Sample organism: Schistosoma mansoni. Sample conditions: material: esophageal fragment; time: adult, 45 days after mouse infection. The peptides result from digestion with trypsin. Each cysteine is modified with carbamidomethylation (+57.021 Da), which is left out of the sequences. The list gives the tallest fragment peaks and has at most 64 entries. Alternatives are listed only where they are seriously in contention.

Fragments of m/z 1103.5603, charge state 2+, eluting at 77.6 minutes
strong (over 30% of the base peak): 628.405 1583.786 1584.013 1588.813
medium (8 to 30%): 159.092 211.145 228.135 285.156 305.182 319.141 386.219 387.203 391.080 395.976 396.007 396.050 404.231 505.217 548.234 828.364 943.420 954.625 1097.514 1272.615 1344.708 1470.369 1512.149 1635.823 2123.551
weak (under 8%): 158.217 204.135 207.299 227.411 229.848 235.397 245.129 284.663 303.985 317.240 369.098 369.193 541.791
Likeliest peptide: LNGFWPFVNEESGTPLLTGK (strong)
Calculated monoisotopic mass: 2205.1106 Da
Share of listed intensity explained: 32%
Backbone bonds with an ion: 7 of 19
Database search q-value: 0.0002
Residues whose order the peaks leave open: L1-N2, F4-W5, P6-F7, V8-T14, P15-L17, G19-K20
Assigned peaks:
y15	1588.813
y6	628.405
y3	305.182
b3	285.156
b2	228.135
y13	1344.708
int. NGF	319.141
Imm-W	159.092
int. NGFW	505.217
y2	204.135